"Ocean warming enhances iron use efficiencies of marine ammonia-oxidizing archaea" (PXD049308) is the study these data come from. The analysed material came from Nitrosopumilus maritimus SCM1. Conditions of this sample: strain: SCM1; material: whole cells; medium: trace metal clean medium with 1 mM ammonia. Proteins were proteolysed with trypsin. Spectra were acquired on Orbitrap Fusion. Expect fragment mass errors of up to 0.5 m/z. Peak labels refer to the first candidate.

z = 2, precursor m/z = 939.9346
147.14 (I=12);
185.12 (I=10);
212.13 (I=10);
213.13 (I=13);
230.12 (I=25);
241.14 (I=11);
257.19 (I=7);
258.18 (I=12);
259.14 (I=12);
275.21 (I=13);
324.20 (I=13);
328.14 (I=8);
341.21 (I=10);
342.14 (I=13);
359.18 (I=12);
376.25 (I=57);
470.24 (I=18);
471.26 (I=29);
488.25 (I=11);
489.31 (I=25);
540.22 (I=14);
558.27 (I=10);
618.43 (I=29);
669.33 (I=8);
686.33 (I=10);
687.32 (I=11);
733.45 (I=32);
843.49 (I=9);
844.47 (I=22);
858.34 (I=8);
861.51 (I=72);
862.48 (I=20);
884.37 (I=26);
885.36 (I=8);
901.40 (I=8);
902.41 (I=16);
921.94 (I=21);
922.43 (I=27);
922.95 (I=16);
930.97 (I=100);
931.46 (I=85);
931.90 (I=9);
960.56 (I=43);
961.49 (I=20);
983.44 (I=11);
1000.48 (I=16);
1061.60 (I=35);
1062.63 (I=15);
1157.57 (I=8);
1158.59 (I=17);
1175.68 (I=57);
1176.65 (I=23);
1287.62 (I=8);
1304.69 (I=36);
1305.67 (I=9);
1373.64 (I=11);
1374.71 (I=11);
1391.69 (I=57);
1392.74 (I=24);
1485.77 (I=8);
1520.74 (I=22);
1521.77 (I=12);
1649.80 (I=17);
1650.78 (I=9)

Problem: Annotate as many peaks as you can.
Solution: [(147.14, "y(1) +K"), (275.21, "y(2) +Q"), (376.25, "y(3) +T"), (489.31, "y(4) +I"), (618.43, "y(5) +E"), (733.45, "y(6) +D"), (861.51, "y(7) +Q"), (960.56, "y(8) +V"), (1061.60, "y(9) +T"), (1175.68, "y(10) +N"), (1304.69, "y(11) +E"), (1391.69, "y(12) +S"), (1520.74, "y(13) +E"), (1649.80, "y(14) +E"), (230.12, "b(2) +QT"), (359.18, "b(3) +E"), (488.25, "b(4) +E"), (257.19, "y(2)-H2O"), (258.18, "y(2)-NH3"), (843.49, "y(7)-H2O"), (844.47, "y(7)-NH3"), (1157.57, "y(10)-H2O"), (1158.59, "y(10)-NH3"), (1287.62, "y(11)-NH3"), (212.13, "b(2)-H2O"), (213.13, "b(2)-NH3"), (341.21, "b(3)-H2O"), (342.14, "b(3)-NH3"), (470.24, "b(4)-H2O"), (471.26, "b(4)-NH3"), (558.27, "b(5)-NH3"), (686.33, "b(6)-H2O"), (687.32, "b(6)-NH3"), (901.40, "b(8)-H2O"), (902.41, "b(8)-NH3"), (1000.48, "b(9)-H2O"), (1485.77, "b(13)-H2O"), (1373.64, "b(12)-NH3 or y(12)-H2O"), (930.97, "prec-H2O^2"), (862.48, "y(7) isotope"), (961.49, "y(8) isotope"), (1062.63, "y(9) isotope"), (1176.65, "y(10) isotope"), (1305.67, "y(11) isotope"), (1392.74, "y(12) isotope"), (1521.77, "y(13) isotope"), (1650.78, "y(14) isotope")]

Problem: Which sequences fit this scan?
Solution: QTEESENTVQDEITQK
Estimated confidence: near certain

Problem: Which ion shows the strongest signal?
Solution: You are looking at prec-H2O^2 at m/z 930.97, which corresponds to the whole peptide after loss of water.

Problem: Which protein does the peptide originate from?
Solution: Uncharacterized protein (Nmar_1328, A9A2I5), residues 94 to 109.

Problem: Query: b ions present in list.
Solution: b2, b3 and b4.